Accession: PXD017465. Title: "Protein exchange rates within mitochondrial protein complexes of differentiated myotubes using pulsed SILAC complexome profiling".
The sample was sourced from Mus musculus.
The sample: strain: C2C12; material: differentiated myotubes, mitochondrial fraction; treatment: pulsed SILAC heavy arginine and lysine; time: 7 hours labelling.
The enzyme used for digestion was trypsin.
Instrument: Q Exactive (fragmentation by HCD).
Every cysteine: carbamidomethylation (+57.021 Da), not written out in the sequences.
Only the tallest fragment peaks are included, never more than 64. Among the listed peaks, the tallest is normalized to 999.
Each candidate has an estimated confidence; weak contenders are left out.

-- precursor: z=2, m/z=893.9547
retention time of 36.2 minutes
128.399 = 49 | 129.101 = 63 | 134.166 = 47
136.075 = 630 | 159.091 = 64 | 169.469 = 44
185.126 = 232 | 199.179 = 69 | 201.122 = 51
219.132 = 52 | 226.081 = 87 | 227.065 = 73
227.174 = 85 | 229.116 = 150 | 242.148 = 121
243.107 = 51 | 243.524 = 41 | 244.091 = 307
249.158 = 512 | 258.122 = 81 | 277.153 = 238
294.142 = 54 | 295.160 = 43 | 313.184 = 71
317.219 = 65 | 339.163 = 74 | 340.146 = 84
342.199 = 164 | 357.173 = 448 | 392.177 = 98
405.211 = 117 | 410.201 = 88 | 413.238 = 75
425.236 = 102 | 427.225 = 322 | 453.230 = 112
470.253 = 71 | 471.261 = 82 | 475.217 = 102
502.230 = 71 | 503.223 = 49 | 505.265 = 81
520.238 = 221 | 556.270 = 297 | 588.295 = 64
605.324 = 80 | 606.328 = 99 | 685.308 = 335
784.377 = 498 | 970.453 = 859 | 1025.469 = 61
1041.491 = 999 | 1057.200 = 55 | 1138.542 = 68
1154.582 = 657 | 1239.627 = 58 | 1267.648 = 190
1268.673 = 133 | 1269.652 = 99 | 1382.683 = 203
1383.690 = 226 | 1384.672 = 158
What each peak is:
ion	m/z
imm. Y	136.075
imm. W	159.091
y1	185.126
int LL-CO	199.179
int DL-CO	201.122
int LL	227.174
int DL	229.116
int LQ	242.148
int NQ	243.107
int QD	244.091
a2	249.158
int AW	258.122
b2	277.153
y2	313.184
int DLL	342.199
int LQD	357.173
b3	405.211
y3-NH3	410.201
int DLLA	413.238
y3	427.225
b4-H2O	502.230
b4	520.238
y4	556.270
y5	685.308
y6	784.377
y7	970.453
y8	1041.491
y9	1154.582
y10	1267.648
y11	1382.683
y11 iso1	1383.690
Hits: {"YLQDLLAWVEENQR[Label:13C(6)15N(4)]": "99%"}
Modified residues: a heavy SILAC label on R14
Formula: C74[13C]6H121N17[15N]4O25
Precursor mass error: +1.3 ppm
Share of listed intensity explained: 78%
Protein's organism: Mus musculus
Stretches of unproven order: Y1-L2